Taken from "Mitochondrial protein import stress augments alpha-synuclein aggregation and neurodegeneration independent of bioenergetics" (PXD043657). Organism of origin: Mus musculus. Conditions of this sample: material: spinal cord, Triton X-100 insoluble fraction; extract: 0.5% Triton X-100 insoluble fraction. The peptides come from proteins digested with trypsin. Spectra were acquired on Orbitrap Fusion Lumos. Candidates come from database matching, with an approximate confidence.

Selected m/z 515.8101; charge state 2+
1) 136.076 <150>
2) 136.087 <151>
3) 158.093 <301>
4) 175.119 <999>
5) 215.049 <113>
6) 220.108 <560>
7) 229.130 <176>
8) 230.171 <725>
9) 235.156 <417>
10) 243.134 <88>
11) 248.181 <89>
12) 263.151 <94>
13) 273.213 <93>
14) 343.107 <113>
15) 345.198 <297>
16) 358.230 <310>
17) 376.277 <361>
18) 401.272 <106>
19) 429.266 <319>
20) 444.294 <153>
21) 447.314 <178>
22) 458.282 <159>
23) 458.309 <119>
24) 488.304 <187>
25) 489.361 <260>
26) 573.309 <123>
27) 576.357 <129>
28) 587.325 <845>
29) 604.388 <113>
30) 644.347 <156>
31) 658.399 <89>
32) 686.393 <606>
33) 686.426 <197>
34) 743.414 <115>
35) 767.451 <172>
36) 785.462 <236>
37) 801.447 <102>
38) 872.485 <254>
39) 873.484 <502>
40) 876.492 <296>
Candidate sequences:
1) [TMT6plex]-DLEVVAR, probability 0.99
Modified residues: a TMT 6/10/11-plex tag on the N-terminus
Molecular formula: C42[13C]4H80N11[15N]O14
Error: +3.4 ppm
Intensity explained: 47%
Backbone bonds with an ion: 6 of 6
Precursor neutral mass: 1029.606 Da
Residues the ladder does not order: none
Fragment assignments:
1) 136.076 <150> ?
2) 136.087 <151> ?
3) 158.093 <301> y1-NH3
4) 175.119 <999> y1
5) 215.049 <113> ?
6) 220.108 <560> ?
7) 229.130 <176> y2-NH3
8) 230.171 <725> tag ion
9) 235.156 <417> ?
10) 243.134 <88> ?
11) 248.181 <89> ?
12) 263.151 <94> ?
13) 273.213 <93> ?
14) 343.107 <113> ?
15) 345.198 <297> b1
16) 358.230 <310> ?
17) 376.277 <361> ?
18) 401.272 <106> ?
19) 429.266 <319> ?
20) 444.294 <153> y4
21) 447.314 <178> ?
22) 458.282 <159> b2
23) 458.309 <119> ?
24) 488.304 <187> ?
25) 489.361 <260> ?
26) 573.309 <123> ?
27) 576.357 <129> ?
28) 587.325 <845> b3
29) 604.388 <113> ?
30) 644.347 <156> ?
31) 658.399 <89> a4
32) 686.393 <606> b4
33) 686.426 <197> y6
34) 743.414 <115> ?
35) 767.451 <172> b5-H2O
36) 785.462 <236> b5
37) 801.447 <102> ?
38) 872.485 <254> ?
39) 873.484 <502> ?
40) 876.492 <296> ?